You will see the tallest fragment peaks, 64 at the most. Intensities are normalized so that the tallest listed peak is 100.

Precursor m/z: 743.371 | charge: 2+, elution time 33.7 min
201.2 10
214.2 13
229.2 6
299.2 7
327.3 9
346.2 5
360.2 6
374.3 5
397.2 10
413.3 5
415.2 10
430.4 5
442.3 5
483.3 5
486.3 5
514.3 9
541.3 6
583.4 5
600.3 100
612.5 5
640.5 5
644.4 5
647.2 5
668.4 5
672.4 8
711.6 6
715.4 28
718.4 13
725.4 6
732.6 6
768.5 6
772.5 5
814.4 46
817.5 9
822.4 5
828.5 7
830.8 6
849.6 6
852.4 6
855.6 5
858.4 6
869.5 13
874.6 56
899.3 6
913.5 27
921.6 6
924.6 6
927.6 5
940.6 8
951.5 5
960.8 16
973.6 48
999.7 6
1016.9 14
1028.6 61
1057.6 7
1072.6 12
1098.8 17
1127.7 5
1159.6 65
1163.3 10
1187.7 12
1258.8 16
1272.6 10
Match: GGVIMDVVDPEQAR
Posterior probability: 99%
Mods: none
Monoisotopic mass: 1484.7293 Da
Matched intensity: 47%
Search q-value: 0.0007
Measured neutral mass: 1484.727 Da
Assignments: 600.3 [y5], 1159.6 [y10], 1028.6 [y9], 814.4 [y7], 715.4 [y6], 913.5 [y8], 214.2 [b3], 1272.6 [y11], 327.3 [b4], 672.4 [b7], 299.2 [a4], 229.2 [y2-NH3], 486.3 [y4-NH3], 583.4 [y5-NH3], 644.4 [a7], 430.4 [a5], 374.3 [y3]

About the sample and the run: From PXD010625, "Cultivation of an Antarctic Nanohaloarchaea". Experimental condition: run type: fraction series; organism: Candidatus Nanohaloarchaeum antarcticus with Halorubrum lacusprofundi (enrichment co-culture); material: cells (whole cell protein extract); extract: SDS-PAGE gel slice, in-gel trypsin digest; fraction: gel slice below 52 kDa. For digestion, trypsin was used. Spectrometer: Orbitrap Fusion Lumos. Fragments were measured at unit resolution, so match them within 0.5 m/z.